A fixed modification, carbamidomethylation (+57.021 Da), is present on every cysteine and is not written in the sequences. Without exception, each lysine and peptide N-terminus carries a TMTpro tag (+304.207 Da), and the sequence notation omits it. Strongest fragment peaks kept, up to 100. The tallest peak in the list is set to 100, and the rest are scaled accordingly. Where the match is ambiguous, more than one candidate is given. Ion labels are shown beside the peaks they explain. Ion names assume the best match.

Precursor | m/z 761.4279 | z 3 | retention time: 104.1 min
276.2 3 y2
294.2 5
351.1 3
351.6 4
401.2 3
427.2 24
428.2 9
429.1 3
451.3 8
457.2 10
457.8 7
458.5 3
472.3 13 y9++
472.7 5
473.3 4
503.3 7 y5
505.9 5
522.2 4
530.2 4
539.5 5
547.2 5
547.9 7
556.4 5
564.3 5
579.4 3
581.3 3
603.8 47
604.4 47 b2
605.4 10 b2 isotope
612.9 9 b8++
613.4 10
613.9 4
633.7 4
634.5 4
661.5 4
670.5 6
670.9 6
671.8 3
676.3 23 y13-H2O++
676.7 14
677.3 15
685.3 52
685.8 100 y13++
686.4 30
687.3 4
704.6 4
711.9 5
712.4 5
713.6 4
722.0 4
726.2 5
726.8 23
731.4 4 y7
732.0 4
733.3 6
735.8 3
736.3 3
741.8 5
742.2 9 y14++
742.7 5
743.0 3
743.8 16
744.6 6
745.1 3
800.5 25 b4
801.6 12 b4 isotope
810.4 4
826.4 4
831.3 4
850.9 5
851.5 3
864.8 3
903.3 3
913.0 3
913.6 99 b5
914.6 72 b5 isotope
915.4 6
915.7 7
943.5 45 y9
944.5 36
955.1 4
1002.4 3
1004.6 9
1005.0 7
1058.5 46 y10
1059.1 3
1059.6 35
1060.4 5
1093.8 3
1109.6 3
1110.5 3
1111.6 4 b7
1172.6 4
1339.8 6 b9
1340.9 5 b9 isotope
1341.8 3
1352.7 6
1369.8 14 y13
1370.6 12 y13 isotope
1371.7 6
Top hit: WLPVLPTLDPDVEGAVTR
ID confidence: 99%
Alternatives: none
Chemical formula: C99[13C]7H169N23[15N]2O30 | Calculated monoisotopic mass: 2281.2643 Da | Precursor error: -1.1 ppm | Matched intensity: 48% | Bond coverage: 9 of 17 | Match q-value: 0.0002 | Protein: Transcriptional regulator, MarR family (KY5_4955, A0A291QEU4) | Location: 30-47 | Organism: Streptomyces formicae | Stretches of unproven order: W1-L2, P3-V4, P6-T7, P10-D11, V12-E13, G14-V16, T17-R18

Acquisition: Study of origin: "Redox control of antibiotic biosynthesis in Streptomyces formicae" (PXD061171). The sample originates from Streptomyces formicae. Experimental condition: material: whole-cell biomass; medium: SFM agar; time: 5 days growth. Digestion was done with trypsin. The instrument in this experiment was Orbitrap Eclipse; ions were fragmented by CID. Fragment m/z values are accurate only to about 0.5.